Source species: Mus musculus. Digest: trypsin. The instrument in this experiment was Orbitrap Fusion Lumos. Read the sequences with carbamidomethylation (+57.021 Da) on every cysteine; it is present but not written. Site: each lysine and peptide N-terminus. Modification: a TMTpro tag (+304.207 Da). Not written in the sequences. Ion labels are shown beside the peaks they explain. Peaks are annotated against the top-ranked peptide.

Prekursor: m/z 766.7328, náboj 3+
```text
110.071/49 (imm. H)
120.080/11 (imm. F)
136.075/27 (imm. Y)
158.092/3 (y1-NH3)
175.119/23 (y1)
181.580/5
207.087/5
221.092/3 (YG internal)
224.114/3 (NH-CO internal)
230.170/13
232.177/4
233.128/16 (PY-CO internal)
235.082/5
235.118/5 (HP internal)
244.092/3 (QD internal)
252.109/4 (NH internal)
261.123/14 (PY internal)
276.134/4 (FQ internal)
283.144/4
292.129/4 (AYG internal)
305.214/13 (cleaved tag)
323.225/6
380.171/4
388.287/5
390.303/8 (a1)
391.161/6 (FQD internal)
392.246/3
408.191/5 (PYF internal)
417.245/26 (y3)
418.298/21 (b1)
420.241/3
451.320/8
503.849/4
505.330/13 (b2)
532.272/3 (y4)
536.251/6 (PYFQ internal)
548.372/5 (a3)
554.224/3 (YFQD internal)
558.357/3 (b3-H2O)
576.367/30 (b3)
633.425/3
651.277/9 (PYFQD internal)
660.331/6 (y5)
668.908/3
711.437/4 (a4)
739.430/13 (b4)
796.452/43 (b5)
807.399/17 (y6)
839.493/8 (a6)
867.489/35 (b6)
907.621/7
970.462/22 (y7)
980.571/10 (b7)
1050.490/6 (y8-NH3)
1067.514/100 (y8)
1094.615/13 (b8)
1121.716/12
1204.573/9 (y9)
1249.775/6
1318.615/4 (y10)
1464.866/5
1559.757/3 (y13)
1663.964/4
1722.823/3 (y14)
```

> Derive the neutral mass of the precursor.
The m/z less the proton mass (1.00728), all multiplied by 3, is 2297.177 Da.

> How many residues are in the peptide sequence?
The peptide has 17 residues.

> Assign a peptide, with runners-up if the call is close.
ISAYGALNHPYFQDLER
Conf.: 99%